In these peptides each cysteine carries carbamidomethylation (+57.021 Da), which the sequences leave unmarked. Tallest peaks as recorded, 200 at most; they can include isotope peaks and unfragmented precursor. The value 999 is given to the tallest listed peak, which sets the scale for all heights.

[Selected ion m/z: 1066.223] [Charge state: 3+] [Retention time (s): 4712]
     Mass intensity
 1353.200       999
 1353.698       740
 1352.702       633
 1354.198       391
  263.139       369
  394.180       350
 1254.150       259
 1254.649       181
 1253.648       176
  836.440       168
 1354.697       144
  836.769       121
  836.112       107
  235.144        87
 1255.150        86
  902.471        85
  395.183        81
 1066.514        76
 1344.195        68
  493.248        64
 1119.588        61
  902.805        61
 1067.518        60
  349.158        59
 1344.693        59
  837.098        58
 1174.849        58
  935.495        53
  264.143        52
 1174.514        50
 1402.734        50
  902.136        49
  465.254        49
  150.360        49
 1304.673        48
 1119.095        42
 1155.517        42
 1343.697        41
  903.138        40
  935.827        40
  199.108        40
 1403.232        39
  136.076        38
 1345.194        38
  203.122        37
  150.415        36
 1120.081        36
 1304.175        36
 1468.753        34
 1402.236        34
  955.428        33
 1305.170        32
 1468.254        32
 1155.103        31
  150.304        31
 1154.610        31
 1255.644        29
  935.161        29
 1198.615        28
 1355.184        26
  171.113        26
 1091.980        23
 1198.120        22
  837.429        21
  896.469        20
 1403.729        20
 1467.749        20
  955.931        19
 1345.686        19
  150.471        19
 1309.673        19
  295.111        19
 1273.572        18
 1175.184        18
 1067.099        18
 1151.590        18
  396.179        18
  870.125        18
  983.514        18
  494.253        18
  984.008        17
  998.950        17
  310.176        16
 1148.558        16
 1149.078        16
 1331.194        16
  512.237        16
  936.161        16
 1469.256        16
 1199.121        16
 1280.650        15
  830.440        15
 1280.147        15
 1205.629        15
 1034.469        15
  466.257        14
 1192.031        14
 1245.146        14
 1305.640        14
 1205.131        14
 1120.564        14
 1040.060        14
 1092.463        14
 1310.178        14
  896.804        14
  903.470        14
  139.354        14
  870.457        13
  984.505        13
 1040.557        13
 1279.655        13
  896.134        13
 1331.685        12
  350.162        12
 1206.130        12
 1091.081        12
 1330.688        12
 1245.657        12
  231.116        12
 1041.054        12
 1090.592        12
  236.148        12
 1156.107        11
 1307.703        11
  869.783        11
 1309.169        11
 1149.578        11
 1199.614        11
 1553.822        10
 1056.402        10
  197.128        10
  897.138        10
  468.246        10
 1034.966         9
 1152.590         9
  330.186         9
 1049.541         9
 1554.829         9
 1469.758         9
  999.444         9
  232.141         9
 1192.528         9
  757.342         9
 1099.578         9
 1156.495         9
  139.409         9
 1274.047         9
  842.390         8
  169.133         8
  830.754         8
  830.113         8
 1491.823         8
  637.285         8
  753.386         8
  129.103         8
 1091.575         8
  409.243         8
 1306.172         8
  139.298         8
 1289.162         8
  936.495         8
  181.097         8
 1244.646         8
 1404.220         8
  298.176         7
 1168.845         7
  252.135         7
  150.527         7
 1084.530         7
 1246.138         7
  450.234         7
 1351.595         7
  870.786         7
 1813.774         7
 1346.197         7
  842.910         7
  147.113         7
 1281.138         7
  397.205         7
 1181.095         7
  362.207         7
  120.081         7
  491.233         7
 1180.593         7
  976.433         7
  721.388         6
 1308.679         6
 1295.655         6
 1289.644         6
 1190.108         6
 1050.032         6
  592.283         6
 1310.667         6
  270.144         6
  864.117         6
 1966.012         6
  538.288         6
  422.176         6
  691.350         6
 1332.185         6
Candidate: VYMVPTPTAGTLSCNLALRPSTLSQEVYK
Match probability: 0.99
Modified residues: only the fixed ones | Monoisotopic mass: 3195.6308 Da | Share of listed intensity explained: 71% | Cleavages seen: 19 of 28 | From protein: Endoglin (Eng, Q63961) | Organism: Mus musculus | Residues the ladder does not order: V1-Y2, S13-L16, A17-L18, P20-L23, S24-Q25
Peaks accounted for: 129.103 y1-H2O | 136.076 imm(Y) | 147.113 y1 | 169.133 internal VP-CO | 171.113 internal PT-CO | 181.097 internal PT-H2O | 197.128 internal VP | 199.108 internal PT | 203.122 internal MV-CO | 231.116 internal MV | 235.144 a2 | 236.148 a2 iso1 | 252.135 internal PTA-H2O | 263.139 b2 | 264.143 b2 iso1 | 270.144 internal PTA | 295.111 internal YM | 298.176 internal VPT | 310.176 y2 | 394.180 b3 | 395.183 b3 iso1 | 409.243 y3 | 465.254 a4 | 466.257 a4 iso1 | 468.246 internal PTPTA | 491.233 internal YMVP | 493.248 b4 | 494.253 b4 iso1 | 538.288 y4 | 691.350 b6 | 753.386 y6 | 935.161 y26+++ | 935.495 y26+++ iso1 | 935.827 y26+++ iso2 | 936.161 y26+++ iso3 | 983.514 y17++ | 984.008 y17++ iso1 | 984.505 y17++ iso2 | 1040.060 y18++ | 1040.557 y18++ iso1 | 1041.054 y18++ iso2 | 1090.592 y19++ | 1119.095 y20++ | 1119.588 y20++ iso1 | 1120.081 y20++ iso2 | 1151.590 y10 | 1152.590 y10 iso1 | 1154.610 y21++ | 1155.103 y21++ iso1 | 1205.131 y22++ | 1205.629 y22++ iso1 | 1206.130 y22++ iso2 | 1244.646 y23-H2O++ | 1245.146 y23-NH3++ | 1245.657 y23-NH3++ iso1 | 1253.648 y23++ | 1254.150 y23++ iso1 | 1254.649 y23++ iso2 | 1255.150 y23++ iso3 | 1295.655 y24-NH3++ | 1304.175 y24++ | 1304.673 y24++ iso1 | 1305.170 y24++ iso2 | 1307.703 y11 | 1343.697 y25-H2O++ | 1344.195 y25-H2O++ iso1 | 1344.693 y25-H2O++ iso2 | 1345.194 y25-H2O++ iso3 | 1352.702 y25++ | 1353.200 y25++ iso1 | 1353.698 y25++ iso2 | 1354.198 y25++ iso3 | 1402.236 y26++ | 1402.734 y26++ iso1 | 1403.232 y26++ iso2 | 1403.729 y26++ iso3 | 1467.749 y27++ | 1468.254 y27++ iso1 | 1468.753 y27++ iso2 | 1469.256 y27++ iso3 | 1491.823 y13 | 1966.012 y17

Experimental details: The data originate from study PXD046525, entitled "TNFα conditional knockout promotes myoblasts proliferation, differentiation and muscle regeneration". The biological source of the sample is Mus musculus. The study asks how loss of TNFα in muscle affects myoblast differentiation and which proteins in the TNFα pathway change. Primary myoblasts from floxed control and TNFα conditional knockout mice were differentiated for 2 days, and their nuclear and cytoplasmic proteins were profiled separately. Sample conditions: material: primary myoblasts; genotype: floxed control (Tnf flox); time: 2 days differentiation; extract: cytoplasmic protein fraction. The sample was digested using trypsin. MS instrument: Orbitrap Exploris 480 | fragmentation: HCD.